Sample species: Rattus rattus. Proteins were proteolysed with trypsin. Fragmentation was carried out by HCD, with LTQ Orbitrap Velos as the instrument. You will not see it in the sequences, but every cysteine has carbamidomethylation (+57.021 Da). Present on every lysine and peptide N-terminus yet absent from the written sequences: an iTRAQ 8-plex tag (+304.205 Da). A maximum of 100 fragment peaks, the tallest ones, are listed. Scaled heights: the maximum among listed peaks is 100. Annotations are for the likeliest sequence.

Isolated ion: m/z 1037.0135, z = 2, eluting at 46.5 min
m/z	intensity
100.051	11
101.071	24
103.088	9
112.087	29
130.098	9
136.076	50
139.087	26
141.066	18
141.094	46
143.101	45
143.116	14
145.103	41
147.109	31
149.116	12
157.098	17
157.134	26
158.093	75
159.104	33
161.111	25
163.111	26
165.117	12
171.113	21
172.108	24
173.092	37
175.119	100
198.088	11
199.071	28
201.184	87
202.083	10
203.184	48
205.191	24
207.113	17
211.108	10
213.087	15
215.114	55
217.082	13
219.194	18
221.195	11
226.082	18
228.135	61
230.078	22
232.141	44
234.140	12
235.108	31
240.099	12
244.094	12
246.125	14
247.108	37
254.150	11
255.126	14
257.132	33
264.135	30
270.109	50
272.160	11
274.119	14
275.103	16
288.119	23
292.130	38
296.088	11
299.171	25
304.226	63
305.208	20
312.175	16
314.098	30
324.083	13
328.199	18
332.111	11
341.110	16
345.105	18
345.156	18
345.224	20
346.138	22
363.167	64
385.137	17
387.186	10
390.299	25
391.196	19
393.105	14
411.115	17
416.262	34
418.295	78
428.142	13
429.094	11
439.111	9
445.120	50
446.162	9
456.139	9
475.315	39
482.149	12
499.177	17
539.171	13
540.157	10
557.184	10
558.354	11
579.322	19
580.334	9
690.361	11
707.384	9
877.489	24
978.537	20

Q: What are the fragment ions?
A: y1 +R at 175.119; y2 +G at 232.141; y3 +I at 345.224; y4 +A at 416.262; y5 +Y at 579.322; y6 +Q at 707.384; y8 +AV at 877.489; y9 +T at 978.537; b1 +L at 418.295; b2 +G at 475.315; y1-NH3 at 158.093; y2-NH3 at 215.114; y3-NH3 at 328.199; y6-NH3 at 690.361; b3-CH4SO at 558.354; a1 at 390.299; internal TAV-H2O at 254.150; internal DTA-H2O at 270.109; internal TAV at 272.160; internal DTA at 288.119; internal AVQ at 299.171; internal DDT-H2O at 314.098; internal DDT at 332.111; internal NDD at 345.105; internal QYA at 363.167; internal DTAV at 387.186; internal VQY at 391.196; Imm-Q at 101.071; Imm-R-NH3 at 112.087; Imm-Y at 136.076; whole tag at 305.208; y5 iso1 at 580.334

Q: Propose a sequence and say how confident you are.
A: LGM(+15.99)ENDDTAVQYAIGR
Reliability: 99%

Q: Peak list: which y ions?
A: y1, y2, y3, y4, y5, y6, y8 and y9.

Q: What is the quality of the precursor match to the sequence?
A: Since the calculated m/z is 1037.0148, the error works out to -1.3 ppm.

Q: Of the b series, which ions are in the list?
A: b1 and b2.